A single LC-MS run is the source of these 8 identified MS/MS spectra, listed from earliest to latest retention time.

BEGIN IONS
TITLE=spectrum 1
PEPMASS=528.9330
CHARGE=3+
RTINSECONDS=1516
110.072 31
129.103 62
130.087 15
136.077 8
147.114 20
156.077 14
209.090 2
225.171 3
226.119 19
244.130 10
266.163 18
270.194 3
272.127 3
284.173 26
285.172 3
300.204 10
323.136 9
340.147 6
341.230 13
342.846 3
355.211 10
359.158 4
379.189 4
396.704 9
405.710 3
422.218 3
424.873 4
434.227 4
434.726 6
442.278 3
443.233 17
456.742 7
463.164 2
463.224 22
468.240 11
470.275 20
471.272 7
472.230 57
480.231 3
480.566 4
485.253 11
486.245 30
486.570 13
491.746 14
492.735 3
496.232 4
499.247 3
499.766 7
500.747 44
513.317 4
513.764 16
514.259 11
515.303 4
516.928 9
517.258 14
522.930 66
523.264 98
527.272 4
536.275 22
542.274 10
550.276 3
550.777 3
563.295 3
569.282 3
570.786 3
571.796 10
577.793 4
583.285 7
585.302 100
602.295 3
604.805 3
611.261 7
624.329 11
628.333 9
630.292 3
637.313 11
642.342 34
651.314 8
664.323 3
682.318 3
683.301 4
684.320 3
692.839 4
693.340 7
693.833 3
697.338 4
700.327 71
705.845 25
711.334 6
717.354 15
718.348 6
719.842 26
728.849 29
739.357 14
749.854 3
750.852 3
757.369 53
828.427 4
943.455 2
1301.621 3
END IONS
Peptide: RLAEDDKDGVMAHK [99%]
Theoretical neutral mass: 1583.7726 Da | Mass error: +2.9 ppm | Backbone bonds with an ion: 11 of 13
Annotation: 110.072 is immonium H; 129.103 is y1-H2O; 130.087 is y1-NH3; 147.114 is y1; 244.130 is DK internal; 266.163 is y2-H2O; 270.194 is b2; 272.127 is DGV internal; 284.173 is y2; 340.147 is MAH internal; 341.230 is b3; 355.211 is y3; 359.158 is DDK internal; 379.189 is y7^2; 405.710 is b7-H2O^2; 434.227 is y8-H2O^2; 434.726 is y8-NH3^2; 442.278 is a4; 443.233 is y8^2; 463.224 is b8-H2O^2; 468.240 is y4-H2O; 470.275 is b4; 472.230 is b8^2; 491.746 is y9-H2O^2; 522.930 is precursor-H2O^3; 523.264 is precursor-NH3^3; 550.276 is b10^2; 550.777 is b10^2 iso1; 585.302 is b5; 642.342 is y6; 651.314 is b12^2; 682.318 is b6-H2O; 683.301 is b6-NH3; 700.327 is b6; 705.845 is y13-H2O^2; 711.334 is b13-NH3^2; 719.842 is b13^2; 739.357 is y7-H2O; 757.369 is y7; 828.427 is b7; 943.455 is b8; 1301.621 is b12

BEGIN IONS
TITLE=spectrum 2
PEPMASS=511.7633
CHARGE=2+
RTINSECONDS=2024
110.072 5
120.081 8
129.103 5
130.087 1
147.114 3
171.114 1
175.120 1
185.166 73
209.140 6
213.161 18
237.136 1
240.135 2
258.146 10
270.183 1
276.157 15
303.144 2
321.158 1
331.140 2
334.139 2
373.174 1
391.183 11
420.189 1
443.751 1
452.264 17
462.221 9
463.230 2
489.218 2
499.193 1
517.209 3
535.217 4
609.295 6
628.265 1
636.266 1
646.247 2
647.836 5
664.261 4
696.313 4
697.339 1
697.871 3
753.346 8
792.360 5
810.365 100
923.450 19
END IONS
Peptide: VLGGSFADQ[+0.9840]K [99%]
Theoretical neutral mass: 1021.5080 Da | Mass error: +3.9 ppm | Backbone bonds with an ion: 9 of 9
Annotation: 120.081 is immonium F; 129.103 is y1-H2O; 130.087 is y1-NH3; 147.114 is y1; 171.114 is LG internal; 185.166 is a2; 213.161 is b2; 258.146 is y2-H2O; 270.183 is b3; 276.157 is y2; 334.139 is FAD internal; 373.174 is y3-H2O; 391.183 is y3; 462.221 is y4; 609.295 is y5; 696.313 is y6; 753.346 is y7; 792.360 is y8-H2O; 810.365 is y8; 923.450 is y9

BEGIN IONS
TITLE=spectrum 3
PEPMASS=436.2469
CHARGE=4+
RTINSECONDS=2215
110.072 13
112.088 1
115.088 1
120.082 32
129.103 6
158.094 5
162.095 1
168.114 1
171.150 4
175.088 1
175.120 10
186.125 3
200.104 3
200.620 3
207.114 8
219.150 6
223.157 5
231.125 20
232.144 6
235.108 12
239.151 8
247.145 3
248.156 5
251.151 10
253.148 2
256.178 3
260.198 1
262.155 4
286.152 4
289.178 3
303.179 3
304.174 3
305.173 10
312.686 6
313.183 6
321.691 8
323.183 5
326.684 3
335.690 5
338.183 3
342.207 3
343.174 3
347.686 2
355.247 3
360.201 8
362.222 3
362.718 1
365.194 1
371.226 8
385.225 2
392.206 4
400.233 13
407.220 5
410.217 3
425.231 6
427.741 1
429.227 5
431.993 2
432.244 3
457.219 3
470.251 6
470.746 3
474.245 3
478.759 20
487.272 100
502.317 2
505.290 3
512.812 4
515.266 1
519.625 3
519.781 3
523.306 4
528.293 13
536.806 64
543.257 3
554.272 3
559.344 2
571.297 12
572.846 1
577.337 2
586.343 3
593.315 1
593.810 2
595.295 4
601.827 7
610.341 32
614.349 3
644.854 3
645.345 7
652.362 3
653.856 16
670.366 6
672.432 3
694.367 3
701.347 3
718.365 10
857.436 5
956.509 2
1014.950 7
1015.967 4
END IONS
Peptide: GKHLSFVVRFPNQGR [98%]
Theoretical neutral mass: 1740.9536 Da | Mass error: +2.8 ppm | Backbone bonds with an ion: 12 of 14
Annotation: 110.072 is immonium H; 112.088 is immonium R-NH3; 120.082 is immonium F; 158.094 is y1-NH3; 162.095 is b3^2; 168.114 is b2-H2O; 175.120 is y1; 186.125 is b2; 207.114 is SF-CO internal; 219.150 is FV-CO internal; 223.157 is HL-CO internal; 232.144 is y2; 235.108 is SF internal; 247.145 is FV internal; 251.151 is HL internal; 253.148 is b5-H2O^2; 256.178 is VR internal; 262.155 is b5^2; 286.152 is y5^2; 305.173 is b3-H2O; 323.183 is b3; 326.684 is b6-H2O^2; 335.690 is b6^2; 338.183 is HLS internal; 342.207 is b9^3; 343.174 is y3-NH3; 355.247 is VVR internal; 360.201 is y3; 385.225 is b7^2; 429.227 is y7-NH3^2; 431.993 is precursor-NH3^4; 432.244 is precursor-NH3^4 iso1; 457.219 is y4-NH3; 474.245 is y4; 478.759 is y8-NH3^2; 487.272 is y8^2; 502.317 is FVVR internal; 505.290 is b5-H2O; 512.812 is b9^2; 519.625 is y13^3; 523.306 is b5; 528.293 is y9-NH3^2; 536.806 is y9^2; 554.272 is y5-NH3; 571.297 is y5; 577.337 is b10-H2O^2; 586.343 is b10^2; 601.827 is y10-NH3^2; 610.341 is y10^2; 644.854 is y11-H2O^2; 645.345 is y11-NH3^2; 652.362 is b6-H2O; 653.856 is y11^2; 670.366 is b6; 701.347 is y6-NH3; 718.365 is y6; 857.436 is y7-NH3; 956.509 is y8-NH3

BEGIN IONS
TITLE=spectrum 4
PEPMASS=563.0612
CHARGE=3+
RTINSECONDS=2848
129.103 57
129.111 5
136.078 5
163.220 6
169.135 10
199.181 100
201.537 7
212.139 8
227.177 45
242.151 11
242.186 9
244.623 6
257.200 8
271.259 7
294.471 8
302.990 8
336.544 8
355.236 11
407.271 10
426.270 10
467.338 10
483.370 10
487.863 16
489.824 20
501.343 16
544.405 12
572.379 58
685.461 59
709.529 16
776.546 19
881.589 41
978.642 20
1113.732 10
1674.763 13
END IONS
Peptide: LLIKKLPPVLAIQLK [90%]
Theoretical neutral mass: 1686.1535 Da | Mass error: +4.9 ppm | Backbone bonds with an ion: 6 of 14
Annotation: 129.103 is y1-H2O; 199.181 is a2; 227.177 is b2; 242.151 is IQ internal; 242.186 is y2-H2O; 257.200 is KK internal; 355.236 is IQL internal; 407.271 is LPPV internal; 467.338 is KKLP internal; 483.370 is LIKK internal; 489.824 is y9^2; 501.343 is y4; 572.379 is y5; 685.461 is y6; 881.589 is y8; 978.642 is y9

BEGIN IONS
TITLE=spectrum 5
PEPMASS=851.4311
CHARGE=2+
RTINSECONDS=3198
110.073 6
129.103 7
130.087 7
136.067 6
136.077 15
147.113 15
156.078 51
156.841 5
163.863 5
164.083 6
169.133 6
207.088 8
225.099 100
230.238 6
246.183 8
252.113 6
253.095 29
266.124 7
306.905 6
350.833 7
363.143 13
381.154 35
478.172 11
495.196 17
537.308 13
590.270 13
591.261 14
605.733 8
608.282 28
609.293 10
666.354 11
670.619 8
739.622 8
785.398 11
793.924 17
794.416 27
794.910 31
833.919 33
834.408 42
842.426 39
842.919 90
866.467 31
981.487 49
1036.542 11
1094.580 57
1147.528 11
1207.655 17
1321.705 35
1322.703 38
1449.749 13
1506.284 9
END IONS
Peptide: N[+0.9840]HQNLLDSLEQYVK [99%]
Theoretical neutral mass: 1700.8370 Da | Mass error: +6.3 ppm | Backbone bonds with an ion: 11 of 13
Annotation: 110.073 is immonium H; 129.103 is y1-H2O; 130.087 is y1-NH3; 136.077 is immonium Y; 147.113 is y1; 225.099 is a2; 246.183 is y2; 253.095 is b2; 266.124 is HQ internal; 363.143 is b3-H2O; 381.154 is b3; 478.172 is b4-NH3; 495.196 is b4; 537.308 is y4; 590.270 is b5-H2O; 591.261 is b5-NH3; 608.282 is b5; 666.354 is y5; 785.398 is y13-NH3^2; 793.924 is y13^2; 842.426 is precursor-H2O^2; 842.919 is precursor-NH3^2; 866.467 is y7; 981.487 is y8; 1094.580 is y9; 1207.655 is y10; 1321.705 is y11; 1322.703 is y11 iso1

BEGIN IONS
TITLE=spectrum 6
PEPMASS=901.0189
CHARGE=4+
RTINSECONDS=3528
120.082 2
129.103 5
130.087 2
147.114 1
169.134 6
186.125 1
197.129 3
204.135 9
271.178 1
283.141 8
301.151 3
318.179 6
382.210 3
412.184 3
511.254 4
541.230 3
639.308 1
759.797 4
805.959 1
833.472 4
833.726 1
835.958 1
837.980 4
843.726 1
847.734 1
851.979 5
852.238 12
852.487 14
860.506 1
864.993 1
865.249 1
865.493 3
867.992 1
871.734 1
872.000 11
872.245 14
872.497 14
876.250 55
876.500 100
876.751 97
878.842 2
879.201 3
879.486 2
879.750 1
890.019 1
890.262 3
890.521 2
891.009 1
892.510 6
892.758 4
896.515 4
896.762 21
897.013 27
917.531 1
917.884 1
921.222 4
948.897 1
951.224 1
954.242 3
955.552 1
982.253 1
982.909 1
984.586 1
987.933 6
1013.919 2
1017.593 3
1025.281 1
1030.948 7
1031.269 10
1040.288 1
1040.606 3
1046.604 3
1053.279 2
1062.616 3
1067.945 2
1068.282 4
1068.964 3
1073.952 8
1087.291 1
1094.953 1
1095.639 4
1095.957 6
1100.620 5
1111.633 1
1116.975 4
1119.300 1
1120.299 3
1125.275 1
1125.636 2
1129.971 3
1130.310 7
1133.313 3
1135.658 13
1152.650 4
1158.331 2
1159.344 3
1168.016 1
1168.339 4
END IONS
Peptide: VPGQEETVKNLEIFRLKMILRLLQISSFNGK [90%]
Theoretical neutral mass: 3600.0225 Da | Mass error: +6.6 ppm | Backbone bonds with an ion: 12 of 30
Annotation: 120.082 is immonium F; 129.103 is y1-H2O; 130.087 is y1-NH3; 147.114 is y1; 169.134 is a2; 186.125 is y2-H2O; 197.129 is b2; 204.135 is y2; 301.151 is y3-NH3; 318.179 is y3; 382.210 is b4; 511.254 is b5; 639.308 is y6; 759.797 is y19^3; 876.250 is y30^4; 876.500 is y30^4 iso1; 876.751 is y30^4 iso2; 896.515 is precursor-H2O^4; 896.762 is precursor-NH3^4; 897.013 is precursor-NH3^4 iso1; 921.222 is y23^3; 954.242 is y24^3; 987.933 is y25^3; 1030.948 is y26^3; 1073.952 is y27^3; 1133.313 is b29^3; 1135.658 is y29^3

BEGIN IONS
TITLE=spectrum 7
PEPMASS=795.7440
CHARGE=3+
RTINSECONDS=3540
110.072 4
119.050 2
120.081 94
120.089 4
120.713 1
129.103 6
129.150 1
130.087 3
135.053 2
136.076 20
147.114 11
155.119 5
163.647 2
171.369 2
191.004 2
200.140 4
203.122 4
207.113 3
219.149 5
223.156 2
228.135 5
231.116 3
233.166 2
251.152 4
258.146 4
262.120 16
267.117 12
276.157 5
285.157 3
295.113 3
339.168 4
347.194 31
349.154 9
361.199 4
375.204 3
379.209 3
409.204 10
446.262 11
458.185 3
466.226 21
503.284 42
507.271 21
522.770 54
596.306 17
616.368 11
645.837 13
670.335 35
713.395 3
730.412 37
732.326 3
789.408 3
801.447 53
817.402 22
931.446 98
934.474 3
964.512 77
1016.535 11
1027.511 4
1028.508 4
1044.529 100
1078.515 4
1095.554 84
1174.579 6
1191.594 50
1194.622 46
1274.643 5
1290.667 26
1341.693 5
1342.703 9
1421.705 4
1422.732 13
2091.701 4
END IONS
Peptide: HLQQYFNLFVMYANLGVAEK [99%]
Theoretical neutral mass: 2384.1987 Da | Mass error: +4.8 ppm | Backbone bonds with an ion: 18 of 19
Annotation: 110.072 is immonium H; 120.081 is immonium F; 129.103 is y1-H2O; 130.087 is y1-NH3; 136.076 is immonium Y; 147.114 is y1; 200.140 is NL-CO internal; 203.122 is VM-CO internal; 223.156 is a2; 228.135 is NL internal; 231.116 is VM internal; 251.152 is b2; 258.146 is y2-H2O; 262.120 is FN internal; 267.117 is MY-CO internal; 276.157 is y2; 285.157 is NLG internal; 295.113 is MY internal; 347.194 is y3; 349.154 is YAN internal; 361.199 is b3-H2O; 375.204 is FNL internal; 379.209 is b3; 409.204 is b6^2; 446.262 is y4; 466.226 is b7^2; 503.284 is y5; 507.271 is b4; 522.770 is b8^2; 596.306 is b9^2; 616.368 is y6; 645.837 is b10^2; 670.335 is b5; 730.412 is y7; 789.408 is a6; 801.447 is y8; 817.402 is b6; 931.446 is b7; 964.512 is y9; 1016.535 is a8; 1027.511 is b8-NH3; 1028.508 is b8-NH3 iso1; 1044.529 is b8; 1095.554 is y10; 1174.579 is b9-NH3; 1191.594 is b9; 1194.622 is y11; 1290.667 is b10; 1341.693 is y12; 1421.705 is b11

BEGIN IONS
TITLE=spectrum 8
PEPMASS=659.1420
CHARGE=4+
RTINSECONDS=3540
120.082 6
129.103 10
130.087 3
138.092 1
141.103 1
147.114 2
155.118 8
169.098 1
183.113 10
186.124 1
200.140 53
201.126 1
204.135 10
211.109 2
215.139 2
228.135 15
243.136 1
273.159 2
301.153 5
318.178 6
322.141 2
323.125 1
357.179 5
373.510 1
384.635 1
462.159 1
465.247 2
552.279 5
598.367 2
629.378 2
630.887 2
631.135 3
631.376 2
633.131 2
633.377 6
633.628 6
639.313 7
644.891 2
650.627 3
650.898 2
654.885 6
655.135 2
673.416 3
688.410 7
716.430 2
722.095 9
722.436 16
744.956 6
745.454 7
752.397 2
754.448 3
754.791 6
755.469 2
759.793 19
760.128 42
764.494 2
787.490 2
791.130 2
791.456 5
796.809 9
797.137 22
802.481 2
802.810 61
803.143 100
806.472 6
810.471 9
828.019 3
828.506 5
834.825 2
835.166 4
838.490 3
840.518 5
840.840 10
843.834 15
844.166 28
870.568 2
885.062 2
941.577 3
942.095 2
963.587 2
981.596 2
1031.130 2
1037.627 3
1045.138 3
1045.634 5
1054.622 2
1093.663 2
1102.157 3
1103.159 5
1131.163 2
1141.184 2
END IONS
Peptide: NLEIFRLKMILRLLQISSFNGK [99%]
Theoretical neutral mass: 2632.5251 Da | Mass error: +5.2 ppm | Backbone bonds with an ion: 13 of 21
Annotation: 120.082 is immonium F; 129.103 is y1-H2O; 130.087 is y1-NH3; 147.114 is y1; 186.124 is y2-H2O; 200.140 is a2; 204.135 is y2; 211.109 is b2-NH3; 228.135 is b2; 301.153 is y3-NH3; 318.178 is y3; 322.141 is SSF internal; 357.179 is b3; 465.247 is y4; 552.279 is y5; 639.313 is y6; 654.885 is precursor-NH3^4; 655.135 is precursor-NH3^4 iso1; 688.410 is y12^2; 722.095 is y18^3; 744.956 is y13^2; 745.454 is y13^2 iso1; 752.397 is y7; 759.793 is y19^3; 760.128 is y19^3 iso1; 802.810 is y20^3; 803.143 is y20^3 iso1; 810.471 is y14^2; 941.577 is b15^2

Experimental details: Taxon: Homo sapiens. Protein digestion was performed with trypsin. Fragmentation method: HCD.